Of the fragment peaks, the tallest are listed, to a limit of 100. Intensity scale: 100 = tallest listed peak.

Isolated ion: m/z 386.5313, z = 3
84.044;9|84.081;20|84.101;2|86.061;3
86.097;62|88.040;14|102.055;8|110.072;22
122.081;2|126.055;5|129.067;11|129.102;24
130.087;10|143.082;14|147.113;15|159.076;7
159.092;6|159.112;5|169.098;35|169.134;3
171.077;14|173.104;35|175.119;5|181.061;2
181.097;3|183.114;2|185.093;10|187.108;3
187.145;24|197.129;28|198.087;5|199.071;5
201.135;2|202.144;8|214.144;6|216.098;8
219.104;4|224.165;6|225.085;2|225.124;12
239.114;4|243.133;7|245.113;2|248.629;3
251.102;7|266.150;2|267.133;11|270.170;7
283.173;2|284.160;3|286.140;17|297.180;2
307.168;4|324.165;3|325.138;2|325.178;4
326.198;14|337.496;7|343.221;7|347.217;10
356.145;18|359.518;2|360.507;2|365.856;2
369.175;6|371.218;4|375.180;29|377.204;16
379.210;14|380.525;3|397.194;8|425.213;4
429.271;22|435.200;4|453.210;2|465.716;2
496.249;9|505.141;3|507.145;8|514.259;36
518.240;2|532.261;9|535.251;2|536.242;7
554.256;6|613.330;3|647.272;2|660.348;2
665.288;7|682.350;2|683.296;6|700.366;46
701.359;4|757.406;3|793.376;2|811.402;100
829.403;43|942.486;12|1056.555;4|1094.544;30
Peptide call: NTIESVHTEK
Confidence in the match: confident, 99%
Not ruled out: none found
Formula: C48H80N14O19
Mass error: -0.3 ppm
Bond coverage: 7 of 9
Order taken from the database: N1-T2, T8-E9
Assigned peaks: 811.402 = y7-H2O | 86.097 = imm L/I | 700.366 = y6 | 829.403 = y7 | 514.259 = y4 | 129.102 = y1-H2O | 110.072 = imm H | 84.081 = imm K-NH3 | 377.204 = y3 | 147.113 = y1 | 942.486 = y8 | 130.087 = y1-NH3 | 84.044 = imm E-H2O | 496.249 = y4-H2O | 216.098 = b2 | 102.055 = imm E | 199.071 = b2-NH3 | 198.087 = b2-H2O | 307.168 = y5^2+ | 425.213 = SVHT internal | 324.165 = SVH internal | 613.330 = y5 | 380.525 = precursor-H2O^3+ | 248.629 = y4-H2O^2+ | 453.210 = ESVH internal | 682.350 = y6-H2O

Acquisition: The biological source of the sample is Homo sapiens. The sample: extract: MHC class I immunoprecipitated peptides. Undigested sample; no protease applied. Spectrometer: orbitrap.